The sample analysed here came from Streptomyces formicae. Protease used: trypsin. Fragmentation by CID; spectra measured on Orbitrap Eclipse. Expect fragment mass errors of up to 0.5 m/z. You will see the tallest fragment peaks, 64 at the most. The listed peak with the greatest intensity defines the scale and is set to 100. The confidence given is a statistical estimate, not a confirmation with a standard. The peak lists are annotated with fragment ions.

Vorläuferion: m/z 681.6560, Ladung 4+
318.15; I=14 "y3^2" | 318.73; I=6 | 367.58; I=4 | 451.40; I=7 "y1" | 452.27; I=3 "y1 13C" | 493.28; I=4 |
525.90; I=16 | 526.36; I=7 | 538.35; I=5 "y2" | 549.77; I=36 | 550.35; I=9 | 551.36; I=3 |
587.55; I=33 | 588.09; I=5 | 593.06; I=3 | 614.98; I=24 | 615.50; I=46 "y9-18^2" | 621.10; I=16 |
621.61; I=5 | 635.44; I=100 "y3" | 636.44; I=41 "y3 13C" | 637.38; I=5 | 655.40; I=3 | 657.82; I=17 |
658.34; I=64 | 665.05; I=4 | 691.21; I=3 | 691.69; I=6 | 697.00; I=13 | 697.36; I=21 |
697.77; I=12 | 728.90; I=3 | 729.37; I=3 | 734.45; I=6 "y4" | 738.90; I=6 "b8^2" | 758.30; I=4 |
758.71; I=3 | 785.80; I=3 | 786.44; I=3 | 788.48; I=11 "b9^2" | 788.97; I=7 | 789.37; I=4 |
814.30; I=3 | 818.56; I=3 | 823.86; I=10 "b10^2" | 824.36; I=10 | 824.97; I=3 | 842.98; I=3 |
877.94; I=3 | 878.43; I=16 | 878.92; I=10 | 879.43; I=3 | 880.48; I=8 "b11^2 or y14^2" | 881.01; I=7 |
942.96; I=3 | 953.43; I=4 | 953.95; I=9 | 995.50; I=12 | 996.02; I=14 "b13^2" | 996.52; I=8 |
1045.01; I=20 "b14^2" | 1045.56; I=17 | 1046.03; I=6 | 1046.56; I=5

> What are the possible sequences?
(+304.21)-DLK(+304.21)PEDGLVALTEVPSK(+304.21)
Probability: 99%

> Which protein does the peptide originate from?
Htaa domain-containing protein (KY5_2269c, A0A291Q726), residues 361 to 377.